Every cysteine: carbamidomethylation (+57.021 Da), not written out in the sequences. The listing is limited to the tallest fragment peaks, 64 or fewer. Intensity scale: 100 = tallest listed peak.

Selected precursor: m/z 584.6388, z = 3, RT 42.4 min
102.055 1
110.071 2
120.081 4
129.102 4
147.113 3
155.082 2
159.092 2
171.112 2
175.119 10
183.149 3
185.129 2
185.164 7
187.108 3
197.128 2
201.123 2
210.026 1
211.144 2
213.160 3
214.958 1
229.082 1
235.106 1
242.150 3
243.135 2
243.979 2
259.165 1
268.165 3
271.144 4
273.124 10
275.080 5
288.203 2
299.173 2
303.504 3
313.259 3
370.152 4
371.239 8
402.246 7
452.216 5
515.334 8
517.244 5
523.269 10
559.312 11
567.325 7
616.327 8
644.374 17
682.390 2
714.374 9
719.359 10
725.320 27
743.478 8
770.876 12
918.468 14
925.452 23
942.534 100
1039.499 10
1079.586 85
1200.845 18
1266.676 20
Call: LVNCWHGGALELGAVR
Posterior probability: 0.90
Modifications: only the fixed ones
Precursor mass error: +0.5 ppm
Explained intensity: 49%
Protein match: MI domain-containing protein (CHLRE_09g415800v5, A0A2K3DG12)
Location: 609-624
Observed mass: 1750.895 Da
Order not shown by the fragments: L1-V2, N3-W5, G7-L10, G13-V15
Peaks accounted for:
* 102.055 = imm E
* 110.071 = imm H
* 159.092 = imm W
* 171.112 = int. LG
* 175.119 = y1
* 185.129 = int. AL
* 185.164 = a2
* 213.160 = b2
* 242.150 = int. GAL
* 243.135 = int. LE
* 275.080 = int. NC
* 299.173 = int. GGAL
* 402.246 = y4
* 515.334 = y5
* 644.374 = y6
* 942.534 = y10
* 1079.586 = y11

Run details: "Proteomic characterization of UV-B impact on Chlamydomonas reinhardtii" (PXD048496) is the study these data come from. The sample was prepared from Chlamydomonas reinhardtii. Sample conditions: material: cells, membrane-enriched pellet; treatment: UV-B; time: 16 h; medium: High Salt Medium. Proteins were cut into peptides with trypsin. The spectra were recorded on Q Exactive HF.